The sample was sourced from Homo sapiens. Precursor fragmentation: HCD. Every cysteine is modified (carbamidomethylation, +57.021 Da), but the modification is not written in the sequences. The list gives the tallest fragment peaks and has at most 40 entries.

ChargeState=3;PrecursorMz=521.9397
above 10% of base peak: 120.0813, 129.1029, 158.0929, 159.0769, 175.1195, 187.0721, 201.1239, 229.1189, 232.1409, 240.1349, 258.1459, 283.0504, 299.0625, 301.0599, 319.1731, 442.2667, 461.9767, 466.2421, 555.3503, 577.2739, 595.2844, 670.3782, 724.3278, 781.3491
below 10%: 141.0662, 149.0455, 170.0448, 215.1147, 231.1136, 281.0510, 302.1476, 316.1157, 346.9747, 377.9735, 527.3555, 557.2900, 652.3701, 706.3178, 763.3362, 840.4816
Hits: {"KEALIDLGEEFSGR": "high, 99%"}
PTMs: none | Monoisotopic mass: 1562.7940 Da | Mass error: +2.1 ppm | Share of listed intensity explained: 82% | Observed mass: 1562.797 Da
Assignments: {"120.0813": "imm(F)", "158.0929": "y1-NH3", "159.0769": "internal GE-CO", "175.1195": "y1", "187.0721": "internal GE", "201.1239": "internal ID-CO", "215.1147": "y2-NH3", "229.1189": "internal ID", "232.1409": "y2", "240.1349": "b2-H2O", "258.1459": "b2", "302.1476": "y3-NH3", "316.1157": "internal GEE", "319.1731": "y3", "442.2667": "b4", "466.2421": "y4", "527.3555": "a5", "555.3503": "b5", "577.2739": "y5-H2O", "595.2844": "y5", "652.3701": "b6-H2O", "670.3782": "b6", "706.3178": "y6-H2O", "724.3278": "y6", "763.3362": "y7-H2O", "781.3491": "y7", "840.4816": "b8"}